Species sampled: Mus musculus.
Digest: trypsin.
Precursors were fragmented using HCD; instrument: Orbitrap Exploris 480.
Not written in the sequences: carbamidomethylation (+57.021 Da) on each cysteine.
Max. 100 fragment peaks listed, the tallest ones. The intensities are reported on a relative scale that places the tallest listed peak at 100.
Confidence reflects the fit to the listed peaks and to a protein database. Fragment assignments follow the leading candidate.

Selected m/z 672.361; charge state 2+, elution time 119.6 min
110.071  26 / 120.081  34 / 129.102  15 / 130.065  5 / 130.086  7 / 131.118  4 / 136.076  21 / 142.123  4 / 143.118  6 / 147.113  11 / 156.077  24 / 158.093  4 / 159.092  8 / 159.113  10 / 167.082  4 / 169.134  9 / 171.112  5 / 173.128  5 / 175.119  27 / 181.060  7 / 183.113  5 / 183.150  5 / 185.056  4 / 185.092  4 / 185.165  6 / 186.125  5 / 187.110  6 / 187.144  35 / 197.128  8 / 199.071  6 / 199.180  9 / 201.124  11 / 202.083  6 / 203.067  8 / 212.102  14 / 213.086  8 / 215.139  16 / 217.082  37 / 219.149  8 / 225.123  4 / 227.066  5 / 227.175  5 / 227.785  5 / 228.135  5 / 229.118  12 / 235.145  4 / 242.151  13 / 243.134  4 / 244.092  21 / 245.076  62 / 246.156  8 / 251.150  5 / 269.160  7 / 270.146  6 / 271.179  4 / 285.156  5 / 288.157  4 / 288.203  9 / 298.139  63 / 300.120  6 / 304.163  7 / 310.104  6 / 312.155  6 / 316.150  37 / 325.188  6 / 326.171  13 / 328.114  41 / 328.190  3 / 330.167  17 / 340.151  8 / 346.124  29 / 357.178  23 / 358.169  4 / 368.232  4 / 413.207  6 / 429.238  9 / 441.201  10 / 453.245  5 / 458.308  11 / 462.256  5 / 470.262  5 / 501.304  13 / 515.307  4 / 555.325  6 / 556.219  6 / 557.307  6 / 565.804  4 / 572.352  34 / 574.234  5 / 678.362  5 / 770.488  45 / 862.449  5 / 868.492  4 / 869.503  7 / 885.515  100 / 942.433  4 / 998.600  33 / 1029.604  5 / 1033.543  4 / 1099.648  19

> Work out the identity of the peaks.
y1 +R 175.119
y2 +L 288.203
y4 +GL 458.308
y5 +N 572.352
y7 +VV 770.488
y8 +D 885.515
y9 +L 998.600
y10 +T 1099.648
b2 +DE 245.076
b3 +T 346.124
b5 +LD 574.234
y1-17 158.093
y2-17 271.179
y5-17 555.325
y8-17 868.492
b2-18 227.066
b3-18 328.114
b4-18 441.201
b5-18 556.219
a2 217.082
NGL internal 285.156
TLD-18 internal 312.155
TLD internal 330.167
TLDV internal 429.238

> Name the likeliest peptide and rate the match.
DETLDVVNGLLR
ID confidence: 99%
Other contenders: nothing close

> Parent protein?
7-methylguanosine phosphate-specific 5'-nucleotidase (Nt5c3b, Q3UFY7), residues 275 to 286.